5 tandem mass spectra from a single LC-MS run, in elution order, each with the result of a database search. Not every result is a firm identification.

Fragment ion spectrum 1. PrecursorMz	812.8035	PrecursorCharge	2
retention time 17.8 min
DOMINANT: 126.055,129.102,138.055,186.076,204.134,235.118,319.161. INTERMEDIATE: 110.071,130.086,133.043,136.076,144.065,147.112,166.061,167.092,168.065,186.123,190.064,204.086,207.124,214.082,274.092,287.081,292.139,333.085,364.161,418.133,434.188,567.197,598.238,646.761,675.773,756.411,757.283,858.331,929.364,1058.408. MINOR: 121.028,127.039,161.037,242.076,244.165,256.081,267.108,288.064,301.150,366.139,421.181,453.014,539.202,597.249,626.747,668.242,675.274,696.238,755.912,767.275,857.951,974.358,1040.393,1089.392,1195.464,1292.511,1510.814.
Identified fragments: y1 (147.112), y2 (204.134), y3 (319.161), y4 (434.188), y5 (597.249), y6 (757.283), y7 (858.331), y8 (929.364), y9 (1058.408), y10 (1195.464), y10^2 (598.238), y11 (1292.511), y11^2 (646.761), b2 (333.085), b4 (567.197), b5 (696.238), b6 (767.275), y1-H2O (129.102), y1-NH3 (130.086), y2-H2O (186.123), y3-H2O (301.150), y9-H2O (1040.393), a1 (190.064), a4 (539.202), a5 (668.242), internal PHE (364.161), immonium H (110.071), immonium C(cam) (133.043), immonium Y (136.076)
Likeliest peptide: (cam)-C(cam)DPHEATC(cam)YDDGK, 60%; else C(cam)D(cam)PHEATC(cam)YDDGK, 30%

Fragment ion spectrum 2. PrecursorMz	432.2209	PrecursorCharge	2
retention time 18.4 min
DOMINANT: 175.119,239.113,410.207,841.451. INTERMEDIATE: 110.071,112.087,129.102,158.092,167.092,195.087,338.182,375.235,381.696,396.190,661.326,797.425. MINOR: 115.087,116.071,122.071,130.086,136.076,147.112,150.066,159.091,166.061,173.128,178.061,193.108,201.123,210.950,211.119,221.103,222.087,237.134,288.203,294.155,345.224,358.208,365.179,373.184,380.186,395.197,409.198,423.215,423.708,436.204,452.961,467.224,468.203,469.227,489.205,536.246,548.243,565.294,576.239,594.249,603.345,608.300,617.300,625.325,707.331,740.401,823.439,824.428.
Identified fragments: y1 (175.119), y2 (288.203), y3 (375.235), y5 (625.325), y6^2 (381.696), b2 (239.113), b3 (338.182), b4 (489.205), b5 (576.239), y1-NH3 (158.092), y3-NH3 (358.208), y5-NH3 (608.300), y6-NH3^2 (373.184), b2-H2O (221.103), a2 (211.119), a5 (548.243), parent-H2O^2 (423.215), parent-NH3^2 (423.708), immonium H (110.071), immonium R-NH3 (112.087)
Likeliest peptide: THVESLR and a sodium ion in place of a proton (+21.982 Da), position not fixed by the fragments, 90%

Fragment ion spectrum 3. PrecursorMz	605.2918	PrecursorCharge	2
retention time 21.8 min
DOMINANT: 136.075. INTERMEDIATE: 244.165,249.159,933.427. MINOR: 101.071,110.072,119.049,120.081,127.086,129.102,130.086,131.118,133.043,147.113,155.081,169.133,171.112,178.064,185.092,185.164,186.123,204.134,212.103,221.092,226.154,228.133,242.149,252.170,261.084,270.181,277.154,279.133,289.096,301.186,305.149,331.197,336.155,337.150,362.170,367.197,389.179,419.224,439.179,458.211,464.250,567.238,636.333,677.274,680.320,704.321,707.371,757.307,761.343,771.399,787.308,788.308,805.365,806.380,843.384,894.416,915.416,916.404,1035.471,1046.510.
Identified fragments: y1 (147.113), y2 (204.134), y3 (367.197), y6 (704.321), y7 (805.365), y8 (933.427), y9 (1046.510), b2 (277.154), b7 (843.384), y1-H2O (129.102), y1-NH3 (130.086), y2-H2O (186.123), y8-H2O (915.416), y8-NH3 (916.404), y8-H2O^2 (458.211), a2 (249.159), internal YG (221.092), internal LQ (242.149), internal TVTD(na) (439.179), immonium Q (101.071), immonium Y (136.075)
Likeliest peptide: YLQTVTDYGK plus a sodium ion in place of a proton (+21.982 Da), site not determined, 90%

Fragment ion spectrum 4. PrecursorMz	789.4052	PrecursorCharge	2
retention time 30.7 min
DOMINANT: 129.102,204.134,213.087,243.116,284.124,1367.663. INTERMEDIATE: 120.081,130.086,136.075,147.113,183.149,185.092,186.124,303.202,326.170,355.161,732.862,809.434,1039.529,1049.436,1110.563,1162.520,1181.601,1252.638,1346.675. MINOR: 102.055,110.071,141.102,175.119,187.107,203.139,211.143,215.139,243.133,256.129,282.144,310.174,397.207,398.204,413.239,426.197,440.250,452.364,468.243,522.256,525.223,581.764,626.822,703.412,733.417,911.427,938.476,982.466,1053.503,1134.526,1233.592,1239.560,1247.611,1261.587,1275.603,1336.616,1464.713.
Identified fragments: y1 (147.113), y2 (204.134), y3 (303.202), y7 (809.434), y8 (938.476), y9 (1039.529), y10 (1110.563), y11 (1181.601), y12 (1252.638), y12^2 (626.822), y13 (1367.663), y14 (1464.713), y14^2 (732.862), b2 (211.143), b3 (326.170), b4 (397.207), b5 (468.243), b11 (1162.520), b12 (1275.603), y1-H2O (129.102), y1-NH3 (130.086), y2-H2O (186.124), y2-NH3 (187.107), a2 (183.149), a5 (440.250), a11 (1134.526), a12 (1247.611), internal PD-CO (185.092), internal PD (213.087), internal EL-CO (215.139), internal EL (243.133), internal PDA (284.124), internal PDAA (355.161), internal PDAAA (426.197), immonium E (102.055)
Likeliest peptide: LPDAAATELEELVGK plus a sodium ion in place of a proton (+21.982 Da), site not determined, 90%

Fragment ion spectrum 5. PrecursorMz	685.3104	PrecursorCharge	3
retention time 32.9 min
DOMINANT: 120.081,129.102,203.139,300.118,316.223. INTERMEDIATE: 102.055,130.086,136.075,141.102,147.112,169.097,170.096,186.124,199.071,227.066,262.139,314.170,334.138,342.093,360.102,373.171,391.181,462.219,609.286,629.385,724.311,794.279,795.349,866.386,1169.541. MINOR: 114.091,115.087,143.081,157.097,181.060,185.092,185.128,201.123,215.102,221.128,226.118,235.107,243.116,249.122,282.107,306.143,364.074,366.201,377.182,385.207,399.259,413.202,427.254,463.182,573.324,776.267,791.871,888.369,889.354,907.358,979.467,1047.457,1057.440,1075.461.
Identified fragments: y1 (147.112), y2 (262.139), y3 (391.181), y4 (462.219), y5 (609.286), y6 (724.311), y7 (795.349), y8 (866.386), y9 (979.467), b3 (360.102), b7 (794.279), b8 (907.358), b10 (1075.461), y1-H2O (129.102), y1-NH3 (130.086), y3-H2O (373.171), b2-H2O (227.066), b3-H2O (342.093), b7-H2O (776.267), b8-H2O (889.354), b10-H2O (1057.440), a1 (102.055), a10 (1047.457), internal ADF (334.138), internal DLPS (413.202), internal DFAE (463.182), immonium F (120.081)
Likeliest peptide: EDDLPSDLPALAADFAEDK, carrying a sodium ion in place of a proton (+21.982 Da) at an undetermined site, 90%

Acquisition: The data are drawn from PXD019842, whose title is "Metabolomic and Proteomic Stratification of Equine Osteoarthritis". Species: Equus caballus. Experimental condition: material: synovial fluid; extract: ProteoMiner depleted. Enzyme used for proteolysis: trypsin. What were the spectra measured on? Q Exactive.